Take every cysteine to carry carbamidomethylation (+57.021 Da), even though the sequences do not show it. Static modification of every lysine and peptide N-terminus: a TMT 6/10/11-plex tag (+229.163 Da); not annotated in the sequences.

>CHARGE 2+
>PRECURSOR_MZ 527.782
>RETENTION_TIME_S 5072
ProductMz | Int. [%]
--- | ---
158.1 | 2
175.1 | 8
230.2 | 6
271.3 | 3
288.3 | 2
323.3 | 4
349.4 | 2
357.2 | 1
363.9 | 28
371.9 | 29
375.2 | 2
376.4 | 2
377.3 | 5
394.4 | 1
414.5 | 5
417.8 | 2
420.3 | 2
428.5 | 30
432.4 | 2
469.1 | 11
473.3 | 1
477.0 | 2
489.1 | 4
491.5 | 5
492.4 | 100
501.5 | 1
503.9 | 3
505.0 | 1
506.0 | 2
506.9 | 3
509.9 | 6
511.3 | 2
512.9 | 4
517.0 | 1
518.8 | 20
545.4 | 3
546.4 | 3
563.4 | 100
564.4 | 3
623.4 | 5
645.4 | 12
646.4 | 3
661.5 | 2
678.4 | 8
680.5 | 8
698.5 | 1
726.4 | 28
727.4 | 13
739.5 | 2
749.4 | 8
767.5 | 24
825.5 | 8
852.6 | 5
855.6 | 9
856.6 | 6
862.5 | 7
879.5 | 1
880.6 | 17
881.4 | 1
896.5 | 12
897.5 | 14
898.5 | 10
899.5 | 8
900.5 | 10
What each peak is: y(1) = 175.1, y(2) = 288.3, y(4) = 432.4, y(5) = 563.4, y(6) = 678.4, b(1) = 377.3, b(2) = 492.4, b(3) = 623.4, b(4) = 680.5, b(5) = 767.5, b(6) = 880.6, y(2)-NH3 = 271.3, y(5)-H2O = 545.4, b(5)-H2O = 749.4, b(6)-H2O = 862.5, a(1) = 349.4, a(6) = 852.6, p-H2O 2+ = 518.8, y(5) 13C = 564.4, b(6) 13C = 881.4
Candidate: FDMGSLR
Confidence in the match: 0.99
Other contenders: none
Modified residues: only the fixed ones; Share of listed intensity explained: 52%; Backbone bonds with an ion: 6 of 6; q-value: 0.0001; Protein match: TNF receptor-associated factor 6 (TRAF6, Q9Y4K3); Residues whose order the peaks leave open: none

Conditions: This sample is of Homo sapiens origin. Conditions of this sample: run type: fraction series; strain: Jurkat; material: cells; health: T-cell acute lymphoblastic leukemia cell line; time: 4 hours; tmt channels: vehicle (DMSO) x3, ALV1 1 µM, ALV2 1 µM; fraction: 19. Digestion enzyme: trypsin. How were the spectra acquired? On Orbitrap Fusion Lumos, using CID. Low-resolution MS/MS; allow 0.5 m/z on fragment masses.